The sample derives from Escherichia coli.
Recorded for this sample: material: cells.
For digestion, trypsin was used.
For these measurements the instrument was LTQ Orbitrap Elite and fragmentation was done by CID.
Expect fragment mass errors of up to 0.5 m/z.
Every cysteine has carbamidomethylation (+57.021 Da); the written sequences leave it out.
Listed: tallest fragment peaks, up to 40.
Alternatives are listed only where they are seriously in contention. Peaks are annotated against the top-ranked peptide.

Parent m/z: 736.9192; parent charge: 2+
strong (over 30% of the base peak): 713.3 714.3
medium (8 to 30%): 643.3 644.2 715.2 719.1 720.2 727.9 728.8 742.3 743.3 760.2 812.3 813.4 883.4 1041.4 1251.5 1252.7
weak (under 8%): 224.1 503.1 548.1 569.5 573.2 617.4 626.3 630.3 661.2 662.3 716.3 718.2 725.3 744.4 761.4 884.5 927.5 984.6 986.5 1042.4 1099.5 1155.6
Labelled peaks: {"y4": 503.1, "y6": 713.3, "y7": 812.3, "y8": 883.4, "y10": 1041.4, "y11": 1155.6, "b7": 661.2, "b8": 760.2, "b6-NH3": 573.2, "b7-H2O": 643.3, "b8-H2O": 742.3, "precursor-H2O++": 727.9, "b7 iso1": 662.3, "y6 iso1": 714.3, "b8 iso1": 761.4, "y7 iso1": 813.4, "y8 iso1": 884.5, "y10 iso1": 1042.4}
Top candidate: GFINGTAVPLSQLR
Confidence in the match: almost certain, 99%
Calculated mass: 1471.8147 Da
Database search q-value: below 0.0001
From protein: DNA repair protein RecN (recN, P05824)
Position in protein: 105-118
Taxon: Escherichia coli
Precursor neutral mass: 1471.824 Da